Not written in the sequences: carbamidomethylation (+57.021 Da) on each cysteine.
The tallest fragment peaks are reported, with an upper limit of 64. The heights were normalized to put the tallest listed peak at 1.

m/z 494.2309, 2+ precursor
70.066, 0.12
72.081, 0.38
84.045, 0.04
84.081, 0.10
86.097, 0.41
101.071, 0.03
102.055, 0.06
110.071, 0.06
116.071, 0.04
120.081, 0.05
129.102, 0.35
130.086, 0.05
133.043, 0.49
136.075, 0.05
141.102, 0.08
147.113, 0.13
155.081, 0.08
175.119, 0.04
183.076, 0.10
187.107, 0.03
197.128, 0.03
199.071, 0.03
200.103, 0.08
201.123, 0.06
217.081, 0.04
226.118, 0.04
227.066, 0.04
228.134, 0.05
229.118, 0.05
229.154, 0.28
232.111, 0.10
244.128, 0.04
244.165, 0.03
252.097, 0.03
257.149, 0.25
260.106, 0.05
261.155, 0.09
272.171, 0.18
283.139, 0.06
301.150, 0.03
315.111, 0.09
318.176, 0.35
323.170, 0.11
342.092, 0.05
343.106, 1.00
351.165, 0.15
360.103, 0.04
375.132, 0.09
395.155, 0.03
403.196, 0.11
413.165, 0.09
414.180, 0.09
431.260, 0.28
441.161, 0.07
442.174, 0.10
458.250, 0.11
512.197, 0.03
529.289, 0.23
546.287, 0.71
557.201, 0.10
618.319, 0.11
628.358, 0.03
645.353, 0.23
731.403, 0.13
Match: EDDVAWPR
Confidence in the match: 0.99
Modified residues: none; Formula: C43H62N12O15; Theoretical neutral mass: 986.4458 Da; Error: +1.5 ppm; Backbone bonds with an ion: 5 of 7; Residues the ladder does not order: E1-D3
What each peak is:
- 70.066: imm P
- 72.081: imm V
- 84.045: imm E-H2O
- 102.055: a1+
- 175.119: y1+
- 217.081: a2+
- 227.066: b2-H2O+
- 272.171: y2+
- 342.092: b3-H2O+
- 360.103: b3+
- 441.161: b4-H2O+
- 458.250: y3+
- 512.197: b5-H2O+
- 529.289: y4+
- 628.358: y5+

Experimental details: The sample material stems from Cryptococcus neoformans VNI. Digestion protease: trypsin. The data come from Q Exactive HF.